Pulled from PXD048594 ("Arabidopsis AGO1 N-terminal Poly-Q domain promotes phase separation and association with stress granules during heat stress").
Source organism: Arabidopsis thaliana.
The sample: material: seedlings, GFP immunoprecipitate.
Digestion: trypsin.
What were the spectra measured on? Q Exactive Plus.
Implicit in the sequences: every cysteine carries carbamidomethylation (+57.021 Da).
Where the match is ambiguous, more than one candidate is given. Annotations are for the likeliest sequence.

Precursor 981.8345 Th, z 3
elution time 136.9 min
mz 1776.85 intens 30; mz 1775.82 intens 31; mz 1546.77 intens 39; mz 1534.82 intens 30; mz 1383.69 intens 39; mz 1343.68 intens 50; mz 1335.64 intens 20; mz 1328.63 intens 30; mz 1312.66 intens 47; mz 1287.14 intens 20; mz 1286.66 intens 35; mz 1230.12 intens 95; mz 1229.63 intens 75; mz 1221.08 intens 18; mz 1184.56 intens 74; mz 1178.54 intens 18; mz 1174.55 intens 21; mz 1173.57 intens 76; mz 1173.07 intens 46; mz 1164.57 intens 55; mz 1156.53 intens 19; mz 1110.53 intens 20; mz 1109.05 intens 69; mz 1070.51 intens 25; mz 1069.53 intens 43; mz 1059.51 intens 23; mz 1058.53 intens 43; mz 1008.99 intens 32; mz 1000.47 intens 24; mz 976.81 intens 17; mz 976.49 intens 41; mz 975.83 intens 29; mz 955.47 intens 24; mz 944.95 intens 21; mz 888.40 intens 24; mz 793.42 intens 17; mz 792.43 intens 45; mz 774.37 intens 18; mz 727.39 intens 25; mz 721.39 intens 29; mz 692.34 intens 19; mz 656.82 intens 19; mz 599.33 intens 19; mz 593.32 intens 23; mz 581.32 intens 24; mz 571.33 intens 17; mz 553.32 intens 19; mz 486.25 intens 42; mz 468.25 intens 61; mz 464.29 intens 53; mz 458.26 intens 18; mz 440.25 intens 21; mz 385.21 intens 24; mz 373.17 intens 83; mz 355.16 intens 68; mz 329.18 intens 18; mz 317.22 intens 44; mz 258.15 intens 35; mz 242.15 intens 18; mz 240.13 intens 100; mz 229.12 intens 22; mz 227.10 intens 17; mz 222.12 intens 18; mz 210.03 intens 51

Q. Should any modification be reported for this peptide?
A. No.

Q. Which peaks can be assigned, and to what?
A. y3 +GIK (317.22), y4 +F (464.29), y5 +E (593.32), y6 +Q (721.39), y7 +A (792.43), y9 +NY (1069.53), y10 +D (1184.56), y11 +K (1312.66), y11++ (656.82), y12 +A (1383.69), y12++ (692.34), y13 +Y (1546.77), y15 +ND (1775.82), y15++ (888.40), y16++ +L (944.95), y17++ +Q (1008.99), y18++ +V (1058.53), y19++ +T (1109.05), y20++ +Q (1173.07), y21++ +L (1229.63), y23++ +DI (1343.68), b2 +EK (258.15), b3 +D (373.17), b4 +I (486.25), b5 +L (599.33), b6 +Q (727.39), y17-NH3++ (1000.47), y20-NH3++ (1164.57), b2-H2O (240.13), b3-H2O (355.16), b4-H2O (468.25), b5-H2O (581.32), precursor-H2O+++ (975.83), internal DI (229.12), internal LQ (242.15), internal QTV (329.18), y20++ 13C (1173.57)

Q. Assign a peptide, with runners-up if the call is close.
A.
#1 EKDILQTVQLNDYAKDNYAQEFGIK (0.90)

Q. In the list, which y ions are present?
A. y3, y4, y5, y6, y7, y9, y10, y11, y12, y13, y15, y16, y17, y18, y19, y20, y21 and y23.

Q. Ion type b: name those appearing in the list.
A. b2, b3, b4, b5 and b6.

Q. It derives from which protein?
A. Protein argonaute 1 (AGO1, O04379), residues 529 to 553; the same sequence is also encoded elsewhere (other genes: 2).

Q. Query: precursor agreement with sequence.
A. The expected m/z is 981.8293, making the error +5.3 ppm.